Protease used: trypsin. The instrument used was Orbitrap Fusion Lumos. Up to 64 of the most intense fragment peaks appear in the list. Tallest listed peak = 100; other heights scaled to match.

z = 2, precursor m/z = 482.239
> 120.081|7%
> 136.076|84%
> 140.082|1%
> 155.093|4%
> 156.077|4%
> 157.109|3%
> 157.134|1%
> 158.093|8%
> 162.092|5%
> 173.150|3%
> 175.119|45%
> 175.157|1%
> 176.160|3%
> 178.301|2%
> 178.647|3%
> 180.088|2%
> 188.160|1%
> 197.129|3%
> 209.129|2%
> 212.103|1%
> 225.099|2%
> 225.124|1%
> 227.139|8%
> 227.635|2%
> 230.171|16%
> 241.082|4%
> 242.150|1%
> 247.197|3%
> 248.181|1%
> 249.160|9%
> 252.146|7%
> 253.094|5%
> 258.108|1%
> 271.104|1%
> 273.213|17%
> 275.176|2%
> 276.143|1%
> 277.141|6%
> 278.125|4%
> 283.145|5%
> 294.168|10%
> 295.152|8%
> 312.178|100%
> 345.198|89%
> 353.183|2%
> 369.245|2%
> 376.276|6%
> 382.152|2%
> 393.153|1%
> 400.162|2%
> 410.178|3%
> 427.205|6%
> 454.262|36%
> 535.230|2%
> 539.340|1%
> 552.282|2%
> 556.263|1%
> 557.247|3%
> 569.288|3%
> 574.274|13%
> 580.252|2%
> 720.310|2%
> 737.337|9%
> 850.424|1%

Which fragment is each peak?
- 175.119: y1 +R
- 312.178: y2 +H
- 427.205: y3 +D
- 574.274: y4 +F
- 737.337: y5 +Y
- 850.424: y6 +L
- 227.139: b2 +[Acetyl]-AL
- 157.109: y1-H2O
- 158.093: y1-NH3
- 294.168: y2-H2O
- 295.152: y2-NH3
- 410.178: y3-NH3
- 556.263: y4-H2O
- 557.247: y4-NH3
- 720.310: y5-NH3
- 209.129: b2-H2O
- 225.099: int(DH-CO)
- 253.094: int(DH)
- 400.162: int(FDH)
- 120.081: immonium F
- 136.076: immonium Y

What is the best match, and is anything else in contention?
[Acetyl]-ALYFDHR [0.99]

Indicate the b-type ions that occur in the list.
b2.

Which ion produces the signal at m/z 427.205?
m/z 427.205 is labelled y3, which refers to the last 3 residues (DHR), charge 1+.

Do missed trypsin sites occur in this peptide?
No, none.

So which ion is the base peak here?
Peak m/z 312.178 -> y2: the last 2 residues (HR), charge 1+.